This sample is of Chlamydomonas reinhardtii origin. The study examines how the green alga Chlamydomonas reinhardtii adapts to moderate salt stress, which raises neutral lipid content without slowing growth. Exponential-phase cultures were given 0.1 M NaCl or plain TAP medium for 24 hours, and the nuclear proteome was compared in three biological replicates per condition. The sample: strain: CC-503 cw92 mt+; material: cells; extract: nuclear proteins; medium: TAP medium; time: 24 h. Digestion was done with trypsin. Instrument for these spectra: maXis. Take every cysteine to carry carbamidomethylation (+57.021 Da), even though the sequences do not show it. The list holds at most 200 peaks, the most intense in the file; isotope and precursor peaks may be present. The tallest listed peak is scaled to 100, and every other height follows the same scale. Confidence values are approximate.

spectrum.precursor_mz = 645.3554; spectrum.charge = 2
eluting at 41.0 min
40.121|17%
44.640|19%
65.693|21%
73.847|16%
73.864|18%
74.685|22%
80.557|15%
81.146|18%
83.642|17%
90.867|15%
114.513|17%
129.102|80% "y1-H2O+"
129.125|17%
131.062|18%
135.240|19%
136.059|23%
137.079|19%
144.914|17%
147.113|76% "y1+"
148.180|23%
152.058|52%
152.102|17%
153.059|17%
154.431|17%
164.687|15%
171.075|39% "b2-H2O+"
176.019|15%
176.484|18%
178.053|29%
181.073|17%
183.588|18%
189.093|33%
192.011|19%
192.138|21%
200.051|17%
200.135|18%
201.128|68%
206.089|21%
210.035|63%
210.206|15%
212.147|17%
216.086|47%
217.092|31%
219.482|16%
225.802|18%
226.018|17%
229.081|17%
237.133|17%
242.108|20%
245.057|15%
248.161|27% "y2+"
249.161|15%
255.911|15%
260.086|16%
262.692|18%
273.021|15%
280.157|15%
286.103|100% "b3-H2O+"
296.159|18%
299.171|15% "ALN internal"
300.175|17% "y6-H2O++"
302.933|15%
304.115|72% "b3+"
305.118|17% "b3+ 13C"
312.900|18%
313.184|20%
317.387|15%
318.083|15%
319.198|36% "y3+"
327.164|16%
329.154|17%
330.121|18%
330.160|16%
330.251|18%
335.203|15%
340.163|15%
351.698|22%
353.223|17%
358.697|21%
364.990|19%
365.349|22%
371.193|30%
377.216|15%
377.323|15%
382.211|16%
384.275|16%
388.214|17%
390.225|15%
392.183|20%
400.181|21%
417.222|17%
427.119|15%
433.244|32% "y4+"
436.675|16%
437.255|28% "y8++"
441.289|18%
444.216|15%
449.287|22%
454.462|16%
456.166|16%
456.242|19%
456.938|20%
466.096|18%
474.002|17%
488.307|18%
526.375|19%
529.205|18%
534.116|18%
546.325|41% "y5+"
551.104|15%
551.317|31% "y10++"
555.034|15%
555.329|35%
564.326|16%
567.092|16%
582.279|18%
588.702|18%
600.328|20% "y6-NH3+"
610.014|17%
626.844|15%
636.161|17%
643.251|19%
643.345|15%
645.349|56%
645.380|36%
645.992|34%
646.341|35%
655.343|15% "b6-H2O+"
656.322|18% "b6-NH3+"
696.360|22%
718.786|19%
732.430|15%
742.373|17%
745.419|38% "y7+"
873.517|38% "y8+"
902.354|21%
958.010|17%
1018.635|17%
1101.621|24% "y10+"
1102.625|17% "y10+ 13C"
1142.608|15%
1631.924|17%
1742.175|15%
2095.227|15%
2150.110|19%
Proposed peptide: STDLKQALNATK (confidence 0.99)
PTMs: none; Molecular formula: C54H96N16O20; Theoretical neutral mass: 1288.6987 Da; Precursor error: -1.9 ppm; Explained intensity: 24%; Backbone bonds with an ion: 9 of 11; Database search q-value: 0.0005; Source protein: Uncharacterized protein (CHLRE_06g259100v5, A0A2K3DMK6); Protein positions: 788-799; Observed mass: 1288.696 Da